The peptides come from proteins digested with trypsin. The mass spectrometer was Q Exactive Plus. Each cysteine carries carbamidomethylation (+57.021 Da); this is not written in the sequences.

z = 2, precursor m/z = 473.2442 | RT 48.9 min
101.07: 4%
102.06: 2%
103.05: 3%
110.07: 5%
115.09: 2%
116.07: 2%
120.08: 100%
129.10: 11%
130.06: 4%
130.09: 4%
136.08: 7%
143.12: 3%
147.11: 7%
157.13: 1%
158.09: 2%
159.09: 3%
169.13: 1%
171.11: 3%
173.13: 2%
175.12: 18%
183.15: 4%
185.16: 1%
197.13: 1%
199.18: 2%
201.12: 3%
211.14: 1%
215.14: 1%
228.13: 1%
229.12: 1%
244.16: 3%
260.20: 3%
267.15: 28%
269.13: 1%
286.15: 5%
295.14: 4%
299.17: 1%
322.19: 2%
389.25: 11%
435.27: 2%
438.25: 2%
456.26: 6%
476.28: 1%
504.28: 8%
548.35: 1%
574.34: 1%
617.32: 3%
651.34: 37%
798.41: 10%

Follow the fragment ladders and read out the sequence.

The neutral mass is 944.474 Da for the 2+ precursor at m/z 473.2442.

Reading from the C-terminal end, the y series starts at water plus a proton (19.018):
y1 175.12: +156.10 = R
y3 389.25: +214.13 = a gap consistent with L/I + T
y4 504.28: +115.03 = D
y5 651.34: +147.06 = F
y6 798.41: +147.07 = F
What remains between the final y ion and the whole peptide (MH+)? 147.07 = F

Partial sequence: FFFD{214.13}R.

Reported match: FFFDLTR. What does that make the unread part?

214.13: LT, 214.132 by calculation
The peptide's calculated mass is 944.476 Da.

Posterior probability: 99%
Marked peaks: {"imm. F": 120.08, "y1-17": 158.09, "y1": 175.12, "LT-18 internal": 197.13, "DL-28 internal": 201.12, "LT internal": 215.14, "DL internal": 229.12, "a2": 267.15, "b2": 295.14, "y3": 389.25, "y4": 504.28, "y5": 651.34, "y6": 798.41}